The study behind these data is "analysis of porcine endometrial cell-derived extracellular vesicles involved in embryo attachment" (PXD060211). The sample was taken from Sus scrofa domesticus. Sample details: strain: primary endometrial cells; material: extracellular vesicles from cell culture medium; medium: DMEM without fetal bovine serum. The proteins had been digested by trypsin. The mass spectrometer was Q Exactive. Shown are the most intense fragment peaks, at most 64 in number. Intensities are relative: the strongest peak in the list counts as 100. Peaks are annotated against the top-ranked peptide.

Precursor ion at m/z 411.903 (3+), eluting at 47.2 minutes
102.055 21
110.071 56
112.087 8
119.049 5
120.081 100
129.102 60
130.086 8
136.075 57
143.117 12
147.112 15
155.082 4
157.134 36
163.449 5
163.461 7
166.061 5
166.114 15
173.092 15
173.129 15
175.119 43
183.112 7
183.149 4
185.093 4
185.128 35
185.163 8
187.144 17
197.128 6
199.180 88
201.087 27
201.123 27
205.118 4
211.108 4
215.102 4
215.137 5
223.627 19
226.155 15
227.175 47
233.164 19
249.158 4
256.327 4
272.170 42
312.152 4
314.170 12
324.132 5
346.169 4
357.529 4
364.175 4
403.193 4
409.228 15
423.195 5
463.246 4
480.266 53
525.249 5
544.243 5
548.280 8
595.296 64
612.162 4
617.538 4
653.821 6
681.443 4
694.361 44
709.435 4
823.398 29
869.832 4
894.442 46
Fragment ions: y1 at 175.12, y2 at 272.17, y3 at 409.23, y3^2 at 205.12, y4 at 480.27, y5 at 595.30, y6 at 694.36, y7 at 823.40, y8 at 894.44, b2 at 227.18, y4-NH3 at 463.25, a2 at 199.18, internal LA-CO at 157.13, internal AE-CO at 173.09, internal LA at 185.13, internal AE at 201.09, internal VD at 215.10, internal LAE at 314.17, internal DAH at 324.13, internal VDAH at 423.20, Imm-E at 102.06, Imm-H at 110.07, Imm-R-NH3 at 112.09
Peptide call: ILLAEVDAHPR, probability 99%
Matched intensity: 58% | Bonds covered: 9 of 10 | Residues the ladder does not order: none